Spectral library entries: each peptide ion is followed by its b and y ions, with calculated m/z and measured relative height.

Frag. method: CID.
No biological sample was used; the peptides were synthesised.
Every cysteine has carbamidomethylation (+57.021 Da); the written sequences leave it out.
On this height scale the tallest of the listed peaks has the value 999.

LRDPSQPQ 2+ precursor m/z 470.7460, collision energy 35
147.076 | 40 y1+
244.129 | 729 y2+
270.192 | 40 b2+
372.188 | 30 y3+
385.219 | 20 b3+
397.711 | 60 b7++
459.220 | 50 y4+
556.273 | 20 y5+
569.304 | 30 b5+
671.299 | 50 y6+
697.363 | 999 b6+

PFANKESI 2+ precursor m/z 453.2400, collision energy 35
132.102 | 20 y1+
219.134 | 120 y2+
245.128 | 310 b2+
316.166 | 90 b3+
331.179 | 10 y6++
344.177 | 60 b6++
348.177 | 20 y3+
387.693 | 210 b7++
404.714 | 20 y7++
430.208 | 250 b4+
476.271 | 40 y4+
558.303 | 60 b5+
590.314 | 160 y5+
661.352 | 999 y6+
687.346 | 80 b6+
774.378 | 90 b7+
808.420 | 310 y7+

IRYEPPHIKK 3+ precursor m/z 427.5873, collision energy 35
147.113 | 100 y1+
263.179 | 30 y4++
270.192 | 40 b2+
275.208 | 30 y2+
281.653 | 30 b4++
311.705 | 30 y5++
330.179 | 190 b5++
360.232 | 939 y6++
378.706 | 160 b6++
388.292 | 120 y3+
433.256 | 140 b3+
447.235 | 340 b7++
503.777 | 320 b8++
506.285 | 30 y8++
525.351 | 120 y4+
562.298 | 999 b4+
567.825 | 799 b9++
622.404 | 80 y5+
659.351 | 100 b5+
719.456 | 10 y6+
893.463 | 40 b7+
1006.547 | 10 b8+

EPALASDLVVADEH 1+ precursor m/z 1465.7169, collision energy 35
471.183 | 161 y4+
482.261 | 48 b5+
569.293 | 81 b6+
570.252 | 628 y5+
669.320 | 290 y6+
684.320 | 64 b7+
782.404 | 838 y7+
797.404 | 177 b8+
896.472 | 338 b9+
897.431 | 999 y8+
984.463 | 306 y9+
995.541 | 322 b10+
1055.500 | 306 y10+
1066.578 | 226 b11+
1168.584 | 145 y11+
1181.605 | 161 b12+
1239.622 | 419 y12+
1310.647 | 226 b13+
1336.674 | 290 y13+